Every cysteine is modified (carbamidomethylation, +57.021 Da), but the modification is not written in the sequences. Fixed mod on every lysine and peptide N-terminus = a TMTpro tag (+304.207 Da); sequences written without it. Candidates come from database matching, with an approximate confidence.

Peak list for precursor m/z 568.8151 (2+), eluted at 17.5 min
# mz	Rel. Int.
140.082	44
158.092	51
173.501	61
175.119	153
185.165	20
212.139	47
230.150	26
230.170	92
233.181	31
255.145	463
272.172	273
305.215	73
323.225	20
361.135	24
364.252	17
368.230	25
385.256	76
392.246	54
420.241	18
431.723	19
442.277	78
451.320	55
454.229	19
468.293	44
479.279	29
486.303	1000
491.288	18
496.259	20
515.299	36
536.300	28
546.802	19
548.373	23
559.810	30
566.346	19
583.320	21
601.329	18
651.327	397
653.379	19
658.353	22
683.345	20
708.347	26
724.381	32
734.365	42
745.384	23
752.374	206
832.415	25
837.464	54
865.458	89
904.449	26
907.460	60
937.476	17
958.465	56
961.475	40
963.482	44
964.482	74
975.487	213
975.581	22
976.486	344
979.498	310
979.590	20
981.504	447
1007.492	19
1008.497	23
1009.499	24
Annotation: y1 +R 175.119 | y2 +P 272.172 | y3 +L 385.256 | y4 +T 486.303 | y5 +D 601.329 | y6 +G 658.353 | y7 +S 745.384 | b1 +S 392.246 | b2 +S 479.279 | b3 +G 536.300 | b4 +D 651.327 | b5 +T 752.374 | b6 +L 865.458 | y1-NH3 158.092 | y2-NH3 255.145 | y3-NH3 368.230 | y4-H2O 468.293 | y5-H2O 583.320 | b5-H2O 734.365 | a1 364.252 | a5 724.381 | a6 837.464 | parent-H2O++ 559.810 | SGDT internal 361.135 | intact tag 305.215
Sequence: SSGDTLPR
Confidence: 99%
Modifications: only the fixed ones
Formula: C41[13C]7H82N12[15N]2O17
Monoisotopic mass: 1135.6158 Da
Share of listed intensity explained: 57%
Bond coverage: 7 of 7
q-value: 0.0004
Species: Rattus norvegicus
Precursor neutral mass: 1135.616 Da
Order taken from the database: none

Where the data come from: The sample is from Rattus norvegicus. Recorded for this sample: material: whole brain. The protein sample was treated with trypsin for digestion. Acquired on Orbitrap Fusion with HCD.